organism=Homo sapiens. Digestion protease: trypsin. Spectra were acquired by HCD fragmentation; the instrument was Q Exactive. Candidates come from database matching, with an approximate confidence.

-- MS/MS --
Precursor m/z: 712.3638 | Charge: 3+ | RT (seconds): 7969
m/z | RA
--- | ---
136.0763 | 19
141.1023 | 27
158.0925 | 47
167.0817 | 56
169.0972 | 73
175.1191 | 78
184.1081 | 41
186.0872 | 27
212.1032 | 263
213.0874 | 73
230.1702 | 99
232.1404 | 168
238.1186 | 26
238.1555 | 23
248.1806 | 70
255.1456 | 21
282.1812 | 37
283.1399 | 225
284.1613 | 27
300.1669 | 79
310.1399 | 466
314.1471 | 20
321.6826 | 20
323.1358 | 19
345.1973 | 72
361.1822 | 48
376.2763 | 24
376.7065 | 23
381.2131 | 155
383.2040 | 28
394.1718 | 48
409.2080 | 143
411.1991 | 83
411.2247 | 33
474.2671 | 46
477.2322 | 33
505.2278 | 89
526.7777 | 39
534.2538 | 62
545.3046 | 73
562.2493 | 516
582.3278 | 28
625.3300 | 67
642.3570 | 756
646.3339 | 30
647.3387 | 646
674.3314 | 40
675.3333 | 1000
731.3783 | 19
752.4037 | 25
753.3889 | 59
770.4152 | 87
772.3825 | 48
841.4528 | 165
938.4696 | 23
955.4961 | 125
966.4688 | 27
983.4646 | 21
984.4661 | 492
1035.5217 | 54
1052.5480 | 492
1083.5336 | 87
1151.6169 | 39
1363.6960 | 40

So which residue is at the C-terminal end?
Arginine, i.e. R.

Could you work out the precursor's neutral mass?
The value is 2134.070 Da, the product of (m/z − 1.00728) and 3.

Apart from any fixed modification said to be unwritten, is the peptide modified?
Yes, it carries a TMT 6/10/11-plex tag on the N-terminus and carbamidomethylation on C2.

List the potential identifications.
(+229.16)-DC(+57.02)GLPPDVPNAQPALEGR
Match probability: 99%
Competing matches: none

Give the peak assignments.
| m/z | ion |
|---|---|
| 675.33 | b4 |
| 642.36 | y6 |
| 647.34 | a4 |
| 562.25 | b3 |
| 984.47 | b7 |
| 1052.55 | y10 |
| 310.14 | internal PPD |
| 212.10 | internal PN |
| 283.14 | internal PNA |
| 232.14 | y2 |
| 841.45 | y8 |
| 409.21 | internal PPDV |
| 955.50 | y9 |
| 230.17 | whole tag |
| 505.23 | b2 |
| 770.42 | y7 |
| 1083.53 | b8 |
| 411.20 | internal PNAQ |
| 175.12 | y1 |
| 169.10 | internal PA |
| 545.30 | y5 |
| 213.09 | internal PD |
| 345.20 | b1 |
| 625.33 | y6-NH3 |
| 534.25 | a3 |
| 753.39 | y7-NH3 |
| 1035.52 | y10-NH3 |
| 772.38 | b5 |
| 361.18 | y3 |
| 158.09 | y1-NH3 |
| 474.27 | y4 |
| 184.11 | internal PN-CO |
| 1363.70 | y13 |
| 1151.62 | y11 |
| 526.78 | y10++ |
| 282.18 | internal PAL |
| 477.23 | a2 |
| 411.22 | internal PALE |
| 141.10 | internal PA-CO |
| 186.09 | internal NA |
| 752.40 | y7-H2O |
| 376.71 | y7-H2O++ |
| 938.47 | y9-NH3 |
| 321.68 | y6++ |
| 314.15 | internal NAQ |